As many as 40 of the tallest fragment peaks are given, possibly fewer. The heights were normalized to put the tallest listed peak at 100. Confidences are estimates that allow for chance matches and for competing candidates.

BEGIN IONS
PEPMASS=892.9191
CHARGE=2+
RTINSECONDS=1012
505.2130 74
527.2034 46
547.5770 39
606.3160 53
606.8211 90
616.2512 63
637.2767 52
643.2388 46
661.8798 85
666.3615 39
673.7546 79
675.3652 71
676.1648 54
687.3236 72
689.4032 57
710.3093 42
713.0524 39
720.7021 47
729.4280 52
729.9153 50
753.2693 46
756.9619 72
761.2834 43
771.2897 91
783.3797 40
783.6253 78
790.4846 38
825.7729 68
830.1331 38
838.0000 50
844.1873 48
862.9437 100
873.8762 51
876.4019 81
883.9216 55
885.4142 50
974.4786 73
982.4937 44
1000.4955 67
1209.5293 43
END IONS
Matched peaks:
771.2897,b7
675.3652,y6
883.9216,p-H2O(2+)
753.2693,b7-H2O
527.2034,b5
1209.5293,b11
Sequences that fit:
1) PQDGEDEPELVQKETA (0.90)
Modified residues: none; Molecular formula: C74H117N19O32; Theoretical neutral mass: 1783.8112 Da; Precursor error: +7.0 ppm; Bonds covered: 4 of 15; Organism: Mus musculus; Measured neutral mass: 1783.824 Da; Residues the ladder does not order: P1-E5, D6-E7, P8-L10, Q12-A16

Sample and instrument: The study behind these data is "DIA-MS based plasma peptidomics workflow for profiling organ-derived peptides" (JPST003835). Sample source (organism): Mus musculus. Recorded for this sample: material: liver; extract: endogenous peptide extract. Digestion protocol: none (no protease). For these measurements the instrument was timsTOF HT.